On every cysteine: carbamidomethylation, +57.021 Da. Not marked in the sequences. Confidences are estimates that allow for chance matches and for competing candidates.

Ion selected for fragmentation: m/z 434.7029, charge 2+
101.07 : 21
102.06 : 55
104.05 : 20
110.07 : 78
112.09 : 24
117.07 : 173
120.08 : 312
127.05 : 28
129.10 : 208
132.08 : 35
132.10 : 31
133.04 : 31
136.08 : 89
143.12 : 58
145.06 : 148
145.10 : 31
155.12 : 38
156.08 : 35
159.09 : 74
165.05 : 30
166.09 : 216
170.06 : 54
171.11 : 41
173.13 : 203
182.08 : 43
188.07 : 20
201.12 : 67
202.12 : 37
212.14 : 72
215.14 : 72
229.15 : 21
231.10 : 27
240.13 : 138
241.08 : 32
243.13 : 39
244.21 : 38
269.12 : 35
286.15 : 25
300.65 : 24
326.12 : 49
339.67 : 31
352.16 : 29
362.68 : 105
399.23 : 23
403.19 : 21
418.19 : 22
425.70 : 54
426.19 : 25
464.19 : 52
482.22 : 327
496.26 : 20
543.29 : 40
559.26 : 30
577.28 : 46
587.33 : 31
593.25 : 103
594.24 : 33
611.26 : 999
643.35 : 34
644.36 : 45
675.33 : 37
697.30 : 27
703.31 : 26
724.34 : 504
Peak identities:
166.09: y1
326.12: y2
482.22: y3
611.26: y4
724.34: y5
362.68: y5^2
145.06: b2
543.29: b5
352.16: b6^2
593.25: y4-H2O
127.05: b2-H2O
240.13: b3-H2O
117.07: a2
425.70: parent-H2O^2
173.13: internal-SL-CO
201.12: internal-SL
215.14: internal-LE-CO
243.13: internal-LE
286.15: internal-ER
399.23: internal-LER
559.26: internal-LERC
102.06: immonium E
112.09: immonium R-NH3
120.08: immonium F
133.04: immonium C(cam)
Putative IDs:
- GSLERCF - confident, 99%
Mods: only the fixed ones
Theoretical neutral mass: 867.3909 Da
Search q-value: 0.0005
Protein's organism: Homo sapiens
Residues the ladder does not order: G1-S2

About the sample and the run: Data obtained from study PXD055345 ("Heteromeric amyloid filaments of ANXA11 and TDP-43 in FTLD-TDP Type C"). The sample was prepared from Homo sapiens. Conditions of this sample: material: prefrontal cortex, sarkosyl-insoluble filament extract; clinical group: FTLD-TDP type C; extract: sarkosyl-insoluble, chymotrypsin digest; fraction: 1. Peptides were produced with chymotrypsin as the protease. Acquisition details: instrument Q Exactive Plus, fragmentation HCD.